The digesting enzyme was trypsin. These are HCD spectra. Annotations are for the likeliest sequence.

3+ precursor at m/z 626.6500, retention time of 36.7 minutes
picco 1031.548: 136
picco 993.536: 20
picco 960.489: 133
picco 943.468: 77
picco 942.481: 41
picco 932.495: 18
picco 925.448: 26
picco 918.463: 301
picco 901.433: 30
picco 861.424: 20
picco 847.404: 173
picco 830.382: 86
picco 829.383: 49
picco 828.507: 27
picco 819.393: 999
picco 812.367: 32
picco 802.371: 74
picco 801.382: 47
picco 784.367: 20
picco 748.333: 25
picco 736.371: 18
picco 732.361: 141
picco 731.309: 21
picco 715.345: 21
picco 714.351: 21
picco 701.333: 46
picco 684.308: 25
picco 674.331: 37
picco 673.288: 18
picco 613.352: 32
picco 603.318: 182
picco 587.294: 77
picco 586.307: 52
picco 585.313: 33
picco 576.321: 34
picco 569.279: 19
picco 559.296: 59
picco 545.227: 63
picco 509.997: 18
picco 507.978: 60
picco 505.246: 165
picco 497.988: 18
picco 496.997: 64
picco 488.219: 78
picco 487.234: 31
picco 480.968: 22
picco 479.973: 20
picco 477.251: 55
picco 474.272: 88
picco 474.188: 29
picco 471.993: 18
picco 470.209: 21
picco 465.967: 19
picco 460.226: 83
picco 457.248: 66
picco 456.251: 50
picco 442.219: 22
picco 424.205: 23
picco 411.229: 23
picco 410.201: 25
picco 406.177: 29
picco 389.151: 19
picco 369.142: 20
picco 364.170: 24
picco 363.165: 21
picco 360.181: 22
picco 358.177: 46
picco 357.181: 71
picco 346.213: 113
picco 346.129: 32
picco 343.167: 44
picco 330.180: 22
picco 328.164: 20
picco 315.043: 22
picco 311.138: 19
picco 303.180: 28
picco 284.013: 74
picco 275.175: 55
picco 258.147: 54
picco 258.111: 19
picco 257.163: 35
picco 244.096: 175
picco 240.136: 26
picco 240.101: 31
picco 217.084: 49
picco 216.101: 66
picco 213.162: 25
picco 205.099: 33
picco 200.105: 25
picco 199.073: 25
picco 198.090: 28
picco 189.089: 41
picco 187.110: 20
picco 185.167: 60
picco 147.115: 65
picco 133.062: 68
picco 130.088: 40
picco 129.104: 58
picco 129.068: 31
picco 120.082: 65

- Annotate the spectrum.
  147.115: y1+ +K
275.175: y2+ +Q
346.213: y3+ +A
474.272: y4+ +Q
603.318: y5+ +E
732.361: y6+ +E
819.393: y7+ +S
410.201: y7++
918.463: y8+ +V
1031.548: y9+ +L
205.099: b2+ +FG
406.177: b4+ +SN
505.246: b5+ +V
847.404: b8+ +VDQ
960.489: b9+ +L
129.104: y1-H2O+
130.088: y1-NH3+
257.163: y2-H2O+
258.147: y2-NH3+
457.248: y4-NH3+
714.351: y6-H2O+
801.382: y7-H2O+
802.371: y7-NH3+
901.433: y8-NH3+
389.151: b4-NH3+
487.234: b5-H2O+
488.219: b5-NH3+
586.307: b6-H2O+
587.294: b6-NH3+
701.333: b7-H2O+
830.382: b8-NH3+
942.481: b9-H2O+
943.468: b9-NH3+
477.251: a5+
932.495: a9+
185.167: int. LV-CO
187.110: int. VS
189.089: int. SE-CO
199.073: int. SE-H2O
200.105: int. QA
213.162: int. LV
216.101: int. DQ-CO
217.084: int. SE
240.101: int. EQ-H2O
244.096: int. DQ
258.111: int. EQ
328.164: int. QAQ
343.167: int. VDQ
346.129: int. SEE
357.181: int. DQL
358.177: int. GSNV
456.251: int. VDQL
474.188: int. SEEQ
120.082: imm F

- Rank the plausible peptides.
  FGSNVVDQLVSEEQAQK (high)

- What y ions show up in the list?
  y1, y2, y3, y4, y5, y6, y7, y8 and y9.

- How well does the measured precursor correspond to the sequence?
  The error is +6.1 ppm, given a calculated m/z of 626.6462.